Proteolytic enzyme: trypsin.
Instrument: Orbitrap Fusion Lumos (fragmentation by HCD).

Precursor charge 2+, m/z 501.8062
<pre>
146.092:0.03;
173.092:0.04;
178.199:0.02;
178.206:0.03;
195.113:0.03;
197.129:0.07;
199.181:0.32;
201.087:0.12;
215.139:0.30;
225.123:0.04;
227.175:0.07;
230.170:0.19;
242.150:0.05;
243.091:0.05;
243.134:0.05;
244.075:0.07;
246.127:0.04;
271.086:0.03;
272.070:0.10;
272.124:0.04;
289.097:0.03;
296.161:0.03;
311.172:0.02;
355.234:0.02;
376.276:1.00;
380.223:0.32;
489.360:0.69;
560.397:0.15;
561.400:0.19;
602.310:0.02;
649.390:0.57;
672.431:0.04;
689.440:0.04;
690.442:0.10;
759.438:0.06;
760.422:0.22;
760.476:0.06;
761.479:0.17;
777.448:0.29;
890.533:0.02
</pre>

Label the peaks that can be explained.
173.09 internal-AE-CO, 201.09 internal-AE, 215.14 a2, 225.12 b2-H2O, 230.17 whole tag, 243.13 b2, 272.12 internal-AEA, 296.16 b3-H2O, 376.28 y1, 489.36 y2, 560.40 y3, 689.44 y4, 760.48 y5

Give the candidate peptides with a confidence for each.
EIAEAIK(tmt)
Match confidence: near certain

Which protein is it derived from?
45 kDa calcium-binding protein (Sdf4, Q61112), residues 175 to 181.

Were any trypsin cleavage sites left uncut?
No.

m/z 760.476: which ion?
It is y5 at m/z 760.476: the last 5 residues (AEAIK), charge 1+.